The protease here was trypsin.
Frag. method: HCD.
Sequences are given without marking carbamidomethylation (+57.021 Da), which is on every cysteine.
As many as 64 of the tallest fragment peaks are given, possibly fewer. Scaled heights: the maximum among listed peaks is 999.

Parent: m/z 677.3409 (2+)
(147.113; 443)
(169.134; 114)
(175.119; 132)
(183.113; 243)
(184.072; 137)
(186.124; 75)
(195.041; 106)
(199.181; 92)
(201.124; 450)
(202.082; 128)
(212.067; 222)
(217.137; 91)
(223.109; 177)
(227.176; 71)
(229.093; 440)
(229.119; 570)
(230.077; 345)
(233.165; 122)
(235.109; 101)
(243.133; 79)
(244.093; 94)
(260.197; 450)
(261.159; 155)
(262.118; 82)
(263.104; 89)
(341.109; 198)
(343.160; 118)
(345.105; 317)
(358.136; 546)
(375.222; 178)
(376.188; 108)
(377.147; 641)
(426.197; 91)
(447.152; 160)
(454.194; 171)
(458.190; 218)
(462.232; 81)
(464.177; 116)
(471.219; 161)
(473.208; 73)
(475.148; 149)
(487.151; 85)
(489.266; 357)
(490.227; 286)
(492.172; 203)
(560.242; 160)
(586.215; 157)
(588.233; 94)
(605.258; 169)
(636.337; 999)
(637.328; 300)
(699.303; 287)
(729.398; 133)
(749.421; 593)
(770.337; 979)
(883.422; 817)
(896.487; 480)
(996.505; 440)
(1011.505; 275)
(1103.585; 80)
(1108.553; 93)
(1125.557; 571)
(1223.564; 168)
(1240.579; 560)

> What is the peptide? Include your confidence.
IDNDFIFNDIK
P(correct): 0.99
Other possibilities: none found

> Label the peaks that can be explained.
[(636.34, "y5+"), (377.15, "internal NDF"), (749.42, "y6+"), (1125.56, "y9+"), (229.12, "b2+"), (1240.58, "y10+"), (896.49, "y7+"), (260.20, "y2+"), (201.12, "a2+"), (147.11, "y1+"), (489.27, "y4+"), (230.08, "internal DN"), (345.11, "internal DND"), (490.23, "internal NDFI"), (1011.51, "y8+"), (458.19, "b4+"), (492.17, "internal DNDF"), (375.22, "y3+"), (605.26, "b5+"), (1223.56, "y10-NH3+"), (261.16, "internal FI"), (202.08, "internal DN-CO"), (233.17, "internal FI-CO"), (343.16, "b3+"), (376.19, "internal DFI"), (235.11, "internal DF-CO"), (588.23, "b5-NH3+"), (263.10, "internal DF"), (262.12, "internal FN")]

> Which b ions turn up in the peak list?
b2, b3, b4 and b5.